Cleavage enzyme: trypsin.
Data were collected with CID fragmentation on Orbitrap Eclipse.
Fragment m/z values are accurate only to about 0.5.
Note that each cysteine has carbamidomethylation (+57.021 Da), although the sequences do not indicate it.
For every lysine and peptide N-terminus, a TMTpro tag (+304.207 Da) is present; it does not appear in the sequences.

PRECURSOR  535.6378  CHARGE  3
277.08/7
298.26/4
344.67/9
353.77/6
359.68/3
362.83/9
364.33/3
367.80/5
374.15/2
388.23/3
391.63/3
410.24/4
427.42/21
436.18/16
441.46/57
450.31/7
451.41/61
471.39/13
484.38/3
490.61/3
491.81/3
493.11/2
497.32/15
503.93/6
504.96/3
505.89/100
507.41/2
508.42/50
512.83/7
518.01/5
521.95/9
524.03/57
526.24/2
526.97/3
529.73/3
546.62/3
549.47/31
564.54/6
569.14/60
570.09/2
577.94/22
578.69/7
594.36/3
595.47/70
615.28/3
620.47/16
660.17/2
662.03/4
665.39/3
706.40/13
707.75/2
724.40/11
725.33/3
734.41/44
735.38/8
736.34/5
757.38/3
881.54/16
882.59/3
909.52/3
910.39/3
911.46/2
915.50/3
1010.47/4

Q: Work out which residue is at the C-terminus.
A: K = lysine.

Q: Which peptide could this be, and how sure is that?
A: MLANFESGK
Confidence: 99%
Other possibilities: n/a

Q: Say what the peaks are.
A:
| m/z | ion |
|---|---|
| 505.89 | b(6)^2 |
| 595.47 | y(3) |
| 451.41 | y(1) |
| 569.14 | b(8)-18^2 |
| 441.46 | b(5)^2 |
| 508.42 | y(2) |
| 734.41 | b(4) |
| 549.47 | b(7)^2 or b(2) |
| 577.94 | b(8)^2 |
| 427.42 | y(5)-18^2 |
| 881.54 | b(5) |
| 436.18 | y(5)^2 or b(1) |
| 620.47 | b(3) |
| 724.40 | y(4) |
| 362.83 | y(4)^2 |
| 735.38 | b(4)+i |
| 367.80 | b(4)^2 |
| 725.33 | y(4)+i |
| 882.59 | b(5)+i |